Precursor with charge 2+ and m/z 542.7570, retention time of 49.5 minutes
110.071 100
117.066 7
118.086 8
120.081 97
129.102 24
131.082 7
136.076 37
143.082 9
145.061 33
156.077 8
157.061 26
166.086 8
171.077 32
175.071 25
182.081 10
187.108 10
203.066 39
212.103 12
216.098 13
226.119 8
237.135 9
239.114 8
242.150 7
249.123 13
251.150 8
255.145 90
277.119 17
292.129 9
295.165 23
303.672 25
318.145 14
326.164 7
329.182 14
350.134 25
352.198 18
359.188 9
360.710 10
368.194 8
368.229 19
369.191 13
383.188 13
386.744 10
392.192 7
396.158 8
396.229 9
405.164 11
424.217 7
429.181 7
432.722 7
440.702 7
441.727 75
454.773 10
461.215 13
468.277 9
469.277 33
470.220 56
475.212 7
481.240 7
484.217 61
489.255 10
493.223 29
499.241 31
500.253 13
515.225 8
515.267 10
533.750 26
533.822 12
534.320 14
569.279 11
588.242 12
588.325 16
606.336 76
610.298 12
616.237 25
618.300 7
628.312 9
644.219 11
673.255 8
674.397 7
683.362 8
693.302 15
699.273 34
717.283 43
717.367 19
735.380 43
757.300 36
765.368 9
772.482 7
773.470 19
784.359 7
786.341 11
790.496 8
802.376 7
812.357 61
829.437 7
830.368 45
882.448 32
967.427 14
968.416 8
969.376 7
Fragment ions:
ion	m/z
imm H	110.07
imm F	120.08
y2	255.15
y5	606.34
y7^2	441.73
b8^2	484.22
b7-H2O	812.36
b7	830.37
b6	717.28
y6	735.38
b2	203.07
b6-H2O	699.27
y4	469.28
y7	882.45
y8^2	499.24
p-H2O^2	533.75
b5	616.24
a2	175.07
b3	350.13
y5^2	303.67
y6-H2O	717.37
y3	368.23
int(HTI)	352.20
int(FE)	277.12
y5-H2O	588.33
b8	967.43
int(FE-CO)	249.12
a5	588.24
int(HTIH)	489.26
y2-H2O	237.14
y6-H2O^2	359.19
int(IH)	251.15
y1	118.09
int(FEHT)	515.23
y6^2	368.19
int(HT)	239.11
b8-H2O^2	475.21
y7-H2O^2	432.72
int(EHTI)	481.24
a7	802.38
Leading candidate: SDFEHTIHV
Assignment confidence: confident, 99%
Formula: C48H69N13O16 | Error: +0.9 ppm | Matched intensity: 60% | Cleavages seen: 8 of 8 | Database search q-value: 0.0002 | Precursor neutral mass: 1083.499 Da | Residues whose order the peaks leave open: none

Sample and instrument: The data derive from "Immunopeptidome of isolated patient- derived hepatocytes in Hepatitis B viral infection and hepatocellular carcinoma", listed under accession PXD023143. The sample was taken from Homo sapiens. Sample conditions: extract: HLA-I bound peptides (immunoprecipitation). Take into account that no protease digestion was applied to these peptides. Fragmentation by HCD; spectra measured on Orbitrap Fusion Lumos.